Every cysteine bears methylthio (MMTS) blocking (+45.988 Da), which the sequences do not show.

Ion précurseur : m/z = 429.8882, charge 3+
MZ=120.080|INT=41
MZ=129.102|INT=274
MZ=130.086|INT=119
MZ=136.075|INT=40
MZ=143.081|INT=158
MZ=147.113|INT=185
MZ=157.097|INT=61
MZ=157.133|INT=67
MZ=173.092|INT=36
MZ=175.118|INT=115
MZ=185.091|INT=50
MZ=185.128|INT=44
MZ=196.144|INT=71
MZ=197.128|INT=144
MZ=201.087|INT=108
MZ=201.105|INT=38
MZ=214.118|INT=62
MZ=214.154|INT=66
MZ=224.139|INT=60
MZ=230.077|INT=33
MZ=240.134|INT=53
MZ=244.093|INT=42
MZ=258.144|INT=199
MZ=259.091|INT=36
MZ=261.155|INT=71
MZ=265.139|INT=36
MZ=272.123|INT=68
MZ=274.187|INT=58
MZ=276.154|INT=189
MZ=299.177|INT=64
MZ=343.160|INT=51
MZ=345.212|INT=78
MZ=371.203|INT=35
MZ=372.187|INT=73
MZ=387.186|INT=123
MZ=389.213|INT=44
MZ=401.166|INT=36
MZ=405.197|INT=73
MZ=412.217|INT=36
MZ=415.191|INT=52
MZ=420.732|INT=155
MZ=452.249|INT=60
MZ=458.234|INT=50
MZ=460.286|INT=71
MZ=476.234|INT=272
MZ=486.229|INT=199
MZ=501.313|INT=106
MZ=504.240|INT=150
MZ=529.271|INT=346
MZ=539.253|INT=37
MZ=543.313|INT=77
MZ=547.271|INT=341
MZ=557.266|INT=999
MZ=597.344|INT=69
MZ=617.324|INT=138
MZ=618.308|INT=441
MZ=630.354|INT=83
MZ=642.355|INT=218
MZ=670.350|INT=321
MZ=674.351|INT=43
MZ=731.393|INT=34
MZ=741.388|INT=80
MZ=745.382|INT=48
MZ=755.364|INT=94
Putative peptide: EREAAIAAAEEK
Confidence in the match: 0.99
Modifications: none | Precursor error: -3.0 ppm | Cleavages seen: 9 of 11 | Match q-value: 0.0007 | Observed mass: 1286.643 Da | Stretches of unproven order: E1-E3
Assignments: 129.102 [y1-H2O]; 130.086 [y1-NH3]; 143.081 [int AA]; 147.113 [y1]; 157.133 [int AI-CO]; 173.092 [int EA-CO]; 185.128 [int AI]; 201.087 [int EA]; 214.118 [int AAA]; 258.144 [y2-H2O]; 259.091 [int EE]; 272.123 [int EAA]; 276.154 [y2]; 343.160 [int AAAE]; 387.186 [y3-H2O]; 401.166 [int AAEE]; 405.197 [y3]; 415.191 [b3]; 458.234 [a4]; 476.234 [y4]; 486.229 [b4]; 529.271 [a5]; 539.253 [b5-H2O]; 547.271 [y5]; 557.266 [b5]; 618.308 [y6]; 642.355 [a6]; 670.350 [b6]; 731.393 [y7]; 741.388 [b7]

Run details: Sample: Marchantia polymorpha. The proteins had been digested by trypsin. Instrument and fragmentation method: Orbitrap Exploris 480, HCD.